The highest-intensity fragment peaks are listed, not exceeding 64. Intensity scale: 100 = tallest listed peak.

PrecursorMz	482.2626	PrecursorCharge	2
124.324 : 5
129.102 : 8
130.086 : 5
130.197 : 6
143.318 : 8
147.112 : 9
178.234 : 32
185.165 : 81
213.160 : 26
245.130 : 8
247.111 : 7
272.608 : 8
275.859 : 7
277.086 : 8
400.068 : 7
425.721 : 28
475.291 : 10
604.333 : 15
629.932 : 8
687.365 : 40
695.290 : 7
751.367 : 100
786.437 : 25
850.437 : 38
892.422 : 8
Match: IVM(+15.99)ESIQK
Estimated probability: 99%
Modifications: oxidation on M3
Formula: C41H74N10O14S
Precursor error: -0.0 ppm
Intensity explained: 79%
Neutral mass: 962.511 Da
Marked peaks: 129.102 (y1-H2O), 130.086 (y1-NH3), 147.112 (y1), 185.165 (a2), 213.160 (b2), 247.111 (int VM(+15.99)), 277.086 (int M(+15.99)E), 425.721 (y7 2+), 475.291 (y4), 604.333 (y5), 687.365 (y6-CH4SO), 751.367 (y6), 786.437 (y7-CH4SO), 850.437 (y7)

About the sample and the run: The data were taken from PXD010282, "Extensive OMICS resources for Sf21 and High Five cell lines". Organisms in this study: Spodoptera frugiperda and Trichoplusia ni. Enzymatic digestion was performed using trypsin. Multiply charged fragments may be listed at their singly charged m/z, since the data were charge-deconvoluted.